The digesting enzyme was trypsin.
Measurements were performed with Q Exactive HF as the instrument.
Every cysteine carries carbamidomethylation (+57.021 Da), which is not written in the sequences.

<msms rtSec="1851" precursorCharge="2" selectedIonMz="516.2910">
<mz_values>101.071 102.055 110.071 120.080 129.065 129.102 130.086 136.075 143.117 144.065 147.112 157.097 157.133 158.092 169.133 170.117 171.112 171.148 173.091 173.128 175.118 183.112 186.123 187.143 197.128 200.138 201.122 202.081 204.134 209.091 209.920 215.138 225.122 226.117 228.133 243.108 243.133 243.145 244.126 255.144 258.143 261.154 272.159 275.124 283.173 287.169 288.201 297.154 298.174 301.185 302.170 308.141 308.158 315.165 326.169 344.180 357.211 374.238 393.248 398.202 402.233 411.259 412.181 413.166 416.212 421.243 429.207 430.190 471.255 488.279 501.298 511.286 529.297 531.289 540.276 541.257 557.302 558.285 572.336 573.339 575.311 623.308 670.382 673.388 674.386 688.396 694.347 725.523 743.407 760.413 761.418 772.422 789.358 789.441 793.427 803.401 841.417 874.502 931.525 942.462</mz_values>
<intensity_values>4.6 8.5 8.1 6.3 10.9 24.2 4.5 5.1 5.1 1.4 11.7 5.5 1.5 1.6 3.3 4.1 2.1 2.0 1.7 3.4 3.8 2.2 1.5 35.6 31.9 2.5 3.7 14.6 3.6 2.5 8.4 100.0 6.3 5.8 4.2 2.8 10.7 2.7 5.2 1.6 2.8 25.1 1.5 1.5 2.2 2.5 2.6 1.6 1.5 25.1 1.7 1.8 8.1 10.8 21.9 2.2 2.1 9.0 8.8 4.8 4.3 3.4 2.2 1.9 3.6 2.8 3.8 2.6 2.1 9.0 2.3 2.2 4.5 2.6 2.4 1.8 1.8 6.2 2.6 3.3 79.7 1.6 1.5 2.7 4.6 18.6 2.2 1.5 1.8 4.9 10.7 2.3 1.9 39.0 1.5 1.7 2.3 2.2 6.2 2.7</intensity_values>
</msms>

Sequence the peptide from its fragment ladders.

Precursor record: m/z 516.2910 | charge 2+ | neutral mass 1030.567 Da.

Take water plus a proton (19.018) as the start and read the y series from the C-terminus:
y1 147.112: +128.094 = K
y2 261.154: +114.042 = N
y3 374.238: +113.084 = L/I
y4 488.279: +114.041 = N
y5 575.311: +87.032 = S
y6 688.396: +113.085 = L/I
y7 789.441: +101.045 = T
From: last y ion; to: whole peptide (MH+); difference: 242.13 = a gap (could be E + L/I, or K + N, in either order)

b series | from N-terminus | start H+ (1.007):
b2 243.133: +242.126 = a gap (could be E + L/I, or K + N, in either order)
b3 344.180: +101.047 = T

That gives {242.126}TLSNLNK; these steps do not settle the rest. L = Leu or Ile.

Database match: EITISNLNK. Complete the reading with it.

242.126: EI, 242.127 by calculation
Calculated mass 1030.566 Da; observed 1030.567 Da.

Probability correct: 0.99
Annotation: 147.112 y1, 261.154 y2, 374.238 y3, 488.279 y4, 575.311 y5, 688.396 y6, 789.441 y7, 243.133 b2, 344.180 b3, 129.102 y1-H2O, 130.086 y1-NH3, 243.145 y2-H2O, 244.126 y2-NH3, 357.211 y3-NH3, 471.255 y4-NH3, 557.302 y5-H2O, 558.285 y5-NH3, 670.382 y6-H2O, 772.422 y7-NH3, 225.122 b2-H2O, 326.169 b3-H2O, 102.055 a1, 215.138 a2, 173.128 int. IS-CO, 183.112 int. IS-H2O, 200.138 int. NL-CO, 201.122 int. IS, 202.081 int. SN, 228.133 int. NL, 297.154 int. ISN-H2O, 302.170 int. TIS, 315.165 int. ISN, 416.212 int. TISN, 429.207 int. SNLN